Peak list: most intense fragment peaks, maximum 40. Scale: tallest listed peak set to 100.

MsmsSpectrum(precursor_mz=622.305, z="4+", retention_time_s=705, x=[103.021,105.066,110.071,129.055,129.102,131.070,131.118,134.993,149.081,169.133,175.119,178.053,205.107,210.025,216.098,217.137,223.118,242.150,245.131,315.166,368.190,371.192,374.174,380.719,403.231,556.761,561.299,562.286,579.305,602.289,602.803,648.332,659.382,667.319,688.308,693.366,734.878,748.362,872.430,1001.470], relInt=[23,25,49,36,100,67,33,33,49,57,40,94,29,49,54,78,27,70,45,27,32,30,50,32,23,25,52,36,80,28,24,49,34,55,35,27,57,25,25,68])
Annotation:
175.119 y1+ +R
403.231 y3+ +VE
659.382 y6+ +GAK
380.719 y7++ +T
667.319 y21+++
245.131 b2+ +LM
374.174 b3+ +E
217.137 a2+
110.071 immonium H
Peptide matches:
- LMELHGEGGSSGKAAGDETGAKVER (0.90)
Formula: C101H168N32O39S | Intensity explained: 23% | Backbone bonds with an ion: 7 of 24 | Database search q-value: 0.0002 | Neutral mass: 2485.191 Da | Stretches of unproven order: L1-M2, H5-E18, G20-K22, V23-E24

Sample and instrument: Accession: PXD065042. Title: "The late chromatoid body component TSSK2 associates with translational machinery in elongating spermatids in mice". The sample derives from Mus musculus. Sample details: strain: C57BL/6; material: testis lysate; treatment: anti-TSSK2 immunoprecipitation; extract: co-immunoprecipitation on Protein G beads. The proteins had been digested by trypsin. The instrument in this experiment was Q Exactive HF; ions were fragmented by HCD.